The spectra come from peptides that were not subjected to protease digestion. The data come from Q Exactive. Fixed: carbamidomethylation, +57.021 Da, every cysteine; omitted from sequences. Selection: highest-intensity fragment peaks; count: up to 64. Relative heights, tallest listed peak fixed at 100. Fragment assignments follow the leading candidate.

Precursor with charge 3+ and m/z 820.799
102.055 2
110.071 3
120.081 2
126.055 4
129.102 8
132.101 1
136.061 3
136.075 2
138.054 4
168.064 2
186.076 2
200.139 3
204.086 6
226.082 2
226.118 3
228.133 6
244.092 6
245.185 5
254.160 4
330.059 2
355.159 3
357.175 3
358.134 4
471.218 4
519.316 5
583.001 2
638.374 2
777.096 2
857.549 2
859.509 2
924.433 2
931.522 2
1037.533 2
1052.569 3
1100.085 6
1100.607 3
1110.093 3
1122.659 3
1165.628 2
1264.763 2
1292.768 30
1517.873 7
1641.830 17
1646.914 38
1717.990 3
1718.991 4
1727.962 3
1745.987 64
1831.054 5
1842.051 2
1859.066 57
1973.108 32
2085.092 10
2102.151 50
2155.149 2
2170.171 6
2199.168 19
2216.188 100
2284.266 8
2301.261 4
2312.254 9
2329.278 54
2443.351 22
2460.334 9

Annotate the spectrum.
[(132.10, "y1"), (245.19, "y2"), (254.16, "b2"), (519.32, "b4"), (857.55, "b7"), (1122.66, "b9"), (1292.77, "b11"), (1517.87, "b13"), (1646.91, "b14"), (1745.99, "b15"), (1859.07, "b16"), (1973.11, "b17"), (2102.15, "b18"), (2216.19, "b19"), (2329.28, "b20"), (638.37, "b11-NH3(2+)"), (1727.96, "b15-H2O"), (1842.05, "b16-NH3"), (2199.17, "b19-NH3"), (1100.09, "b19-NH3(2+)"), (2312.25, "b20-NH3"), (1264.76, "a11"), (1717.99, "a15"), (200.14, "int LN-CO"), (226.08, "int NE-H2O"), (226.12, "int PQ"), (228.13, "int LN"), (244.09, "int NE"), (355.16, "int PQE"), (357.18, "int QEV"), (358.13, "int NEN"), (471.22, "int LNEN"), (102.06, "E immonium"), (110.07, "H immonium"), (1718.99, "a15 isotope")]

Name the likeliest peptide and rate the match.
RPKHPIKHQGLPQEVLNENLL
Estimated probability: 0.99

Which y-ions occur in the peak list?
y1 and y2.

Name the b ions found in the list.
b2, b4, b7, b9, b11, b13, b14, b15, b16, b17, b18, b19 and b20.

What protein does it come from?
Alpha-S1-casein (CSN1S1, P02662, Bos taurus), residues 16 to 36.

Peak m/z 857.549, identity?
m/z 857.549: b7, the first 7 residues (RPKHPIK), charge 1+.